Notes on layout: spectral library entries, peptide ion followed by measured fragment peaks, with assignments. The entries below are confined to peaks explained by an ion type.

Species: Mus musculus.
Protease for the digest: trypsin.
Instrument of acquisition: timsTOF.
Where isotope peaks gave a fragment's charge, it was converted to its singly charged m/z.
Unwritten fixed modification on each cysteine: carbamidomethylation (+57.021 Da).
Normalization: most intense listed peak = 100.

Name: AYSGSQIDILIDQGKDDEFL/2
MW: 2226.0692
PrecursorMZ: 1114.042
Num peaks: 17
207.1124 44 a2
235.1069 22 b2
279.1687 17 y2
357.1761 30 internal QID
360.1528 22 internal SGSQ
576.2440 24 b6-H2O
689.3254 15 b7-H2O
707.3291 25 b7
822.3647 32 b8
823.3804 93 y7
917.4335 23 b9-H2O
951.4464 40 y8
1048.4791 38 b19^2+
1066.4763 100 y9
1179.5559 86 y10
1292.6439 90 y11
1520.7498 34 y13
ID confidence: almost certain, 99%